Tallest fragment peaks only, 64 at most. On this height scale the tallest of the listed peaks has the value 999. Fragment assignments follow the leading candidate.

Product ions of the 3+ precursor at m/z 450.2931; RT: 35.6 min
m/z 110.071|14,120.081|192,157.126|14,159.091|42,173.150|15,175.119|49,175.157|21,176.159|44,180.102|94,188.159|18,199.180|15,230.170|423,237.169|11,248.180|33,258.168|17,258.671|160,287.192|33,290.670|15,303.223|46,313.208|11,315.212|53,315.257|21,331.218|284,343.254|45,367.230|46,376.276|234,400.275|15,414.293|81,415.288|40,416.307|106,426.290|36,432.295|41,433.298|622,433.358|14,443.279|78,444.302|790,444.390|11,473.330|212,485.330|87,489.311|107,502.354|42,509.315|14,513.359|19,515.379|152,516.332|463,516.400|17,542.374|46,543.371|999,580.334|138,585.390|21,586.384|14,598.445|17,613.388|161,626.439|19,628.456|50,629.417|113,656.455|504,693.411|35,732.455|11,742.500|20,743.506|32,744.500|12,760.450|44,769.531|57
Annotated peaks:
ion	m/z
y1	376.276
y2	433.298
y3	580.334
y3++	290.670
y4	693.411
b1	331.218
b2	444.302
b3	543.371
b4	656.455
y2-H2O	415.288
y3-CH4SO	516.332
y3-CH4SO++	258.671
y4-CH4SO	629.417
y5-CH4SO	742.500
b2-H2O	426.290
a1	303.223
a2	416.307
a3	515.379
a4	628.456
tag ion	230.170
Peptide matches:
  [TMT6plex]-TLVLLM[Oxidation]GK[TMT6plex]	firm, 99%
Mods: a TMT 6/10/11-plex tag on the N-terminus, oxidation on M6 and a TMT 6/10/11-plex tag on K8 | Chemical formula: C56[13C]8H115N11[15N]2O15S | Theoretical neutral mass: 1347.8565 Da | Explained intensity: 73% | Bonds covered: 7 of 7 | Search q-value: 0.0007 | From protein: Profilin-1 (PFN1, P07737) | Residues: 109-116 | Species: Homo sapiens

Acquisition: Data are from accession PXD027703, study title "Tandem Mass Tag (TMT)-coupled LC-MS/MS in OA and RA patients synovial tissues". The sample under study is from Homo sapiens. Recorded for this sample: run type: fraction series; material: synovial tissue; mixed groups: rheumatoid arthritis pools and osteoarthritis pools; extract: high pH reversed-phase peptide fraction. Digestion of the proteins employed trypsin. For these measurements the instrument was Q Exactive and fragmentation was done by HCD.